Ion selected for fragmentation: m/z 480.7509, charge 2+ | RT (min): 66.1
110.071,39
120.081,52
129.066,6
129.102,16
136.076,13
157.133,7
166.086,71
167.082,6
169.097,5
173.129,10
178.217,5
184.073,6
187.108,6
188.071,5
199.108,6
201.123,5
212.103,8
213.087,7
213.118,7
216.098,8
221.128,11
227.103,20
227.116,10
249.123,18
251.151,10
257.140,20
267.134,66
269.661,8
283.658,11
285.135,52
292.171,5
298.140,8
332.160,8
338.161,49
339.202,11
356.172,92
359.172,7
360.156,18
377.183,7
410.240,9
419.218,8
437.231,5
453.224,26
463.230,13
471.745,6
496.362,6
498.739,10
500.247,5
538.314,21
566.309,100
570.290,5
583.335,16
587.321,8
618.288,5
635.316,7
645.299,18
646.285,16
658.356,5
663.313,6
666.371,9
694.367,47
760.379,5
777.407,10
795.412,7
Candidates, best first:
- HFAPLQTF	99%
PTMs: none | Elemental formula: C47H65N11O11 | Theoretical neutral mass: 959.4865 Da | Precursor mass error: +0.8 ppm | Intensity explained: 69%
Fragment annotation:
* 166.086 = y1 +F
* 267.134 = y2 +T
* 285.135 = b2 +HF
* 356.172 = b3 +A
* 453.224 = b4 +P
* 227.116 = b4 2+
* 566.309 = b5 +L
* 283.658 = b5 2+
* 694.367 = b6 +Q
* 795.412 = b7 +T
* 249.123 = y2-H2O
* 377.183 = y3-H2O
* 587.321 = y5-H2O
* 658.356 = y6-H2O
* 338.161 = b3-H2O
* 777.407 = b7-H2O
* 257.140 = a2
* 538.314 = a5
* 666.371 = a6
* 471.745 = prec-H2O 2+
* 169.097 = internal AP
* 339.202 = internal PLQ
* 410.240 = internal APLQ
* 110.071 = imm(H)
* 120.081 = imm(F)

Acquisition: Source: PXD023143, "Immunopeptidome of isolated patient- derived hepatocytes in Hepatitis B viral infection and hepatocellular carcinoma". Sample from Homo sapiens. Experimental condition: extract: HLA-I bound peptides (immunoprecipitation). Prep note: protease digestion skipped. Setup: Orbitrap Fusion Lumos, HCD.